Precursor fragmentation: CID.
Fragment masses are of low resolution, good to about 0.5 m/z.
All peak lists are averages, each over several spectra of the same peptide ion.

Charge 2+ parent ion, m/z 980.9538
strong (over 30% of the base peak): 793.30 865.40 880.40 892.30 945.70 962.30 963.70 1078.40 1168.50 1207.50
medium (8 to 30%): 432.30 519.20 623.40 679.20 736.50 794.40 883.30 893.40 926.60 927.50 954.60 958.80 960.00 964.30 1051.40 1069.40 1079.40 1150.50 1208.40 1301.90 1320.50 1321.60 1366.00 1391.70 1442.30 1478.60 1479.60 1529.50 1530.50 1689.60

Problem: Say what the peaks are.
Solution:
- 432.30: y3 +C(cam)PR
- 519.20: y4 +S
- 679.20: y5 +C(cam)
- 793.30: y6 +N
- 892.30: y7 +V
- 1078.40: y8 +W
- 1207.50: y9 +E
- 1320.50: y10 +L
- 1391.70: y11 +A
- 1478.60: y12 +S
- 880.40: y15^2 +PLA
- 883.30: b10
- 1069.40: b11 +W
- 1168.50: b12 +V
- 1529.50: b15 +NC(cam)S
- 1689.60: b16 +C(cam)
- 865.40: b10-H2O
- 1051.40: b11-H2O
- 1150.50: b12-H2O
- 794.40: y6 M+1
- 893.40: y7 M+1
- 1079.40: y8 M+1
- 1208.40: y9 M+1
- 1321.60: y10 M+1
- 1479.60: y12 M+1
- 1530.50: b15 M+1

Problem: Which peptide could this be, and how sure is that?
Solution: GGSPLASALEWVNC(cam)SC(cam)PR
Confidence: 99%
Competing matches: none close

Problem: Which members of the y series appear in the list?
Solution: y3, y4, y5, y6, y7, y8, y9, y10, y11, y12 and y15.

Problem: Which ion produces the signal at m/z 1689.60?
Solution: The ion observed at m/z 1689.60 is b16. It represents the first 16 residues (GGSPLASALEWVNCSC), charge 1+.